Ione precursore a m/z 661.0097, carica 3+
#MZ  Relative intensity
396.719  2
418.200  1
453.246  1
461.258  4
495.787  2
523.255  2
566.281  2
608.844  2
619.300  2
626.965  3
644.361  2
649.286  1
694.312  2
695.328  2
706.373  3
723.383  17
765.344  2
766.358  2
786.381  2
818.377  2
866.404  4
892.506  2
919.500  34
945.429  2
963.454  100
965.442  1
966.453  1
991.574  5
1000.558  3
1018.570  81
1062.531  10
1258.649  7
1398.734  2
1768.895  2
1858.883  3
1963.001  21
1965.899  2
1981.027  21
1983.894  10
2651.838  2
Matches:
#1 GK(+72.02)HGGTIPVVPTAEFQDR 0.40
Matched peaks: 418.200 (y3), 523.255 (y9-NH3++), 608.844 (b12++), 644.361 (b13++), 694.312 (y5), 723.383 (b7), 765.344 (y6), 866.404 (y7), 919.500 (b9), 945.429 (y8-H2O), 963.454 (y8), 1000.558 (b10-H2O), 1018.570 (b10), 1062.531 (y9), 1258.649 (y11), 1398.734 (b14-H2O), 1981.027 (p)

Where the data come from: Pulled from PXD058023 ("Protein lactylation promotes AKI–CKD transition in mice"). The analysed material came from Mus musculus. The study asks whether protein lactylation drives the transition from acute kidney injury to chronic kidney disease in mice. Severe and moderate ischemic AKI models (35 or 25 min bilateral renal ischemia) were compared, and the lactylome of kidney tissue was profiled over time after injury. Conditions of this sample: material: kidney. Digest: trypsin. The instrument in this experiment was timsTOF Pro. Note that fragments of known charge are reported as if singly charged.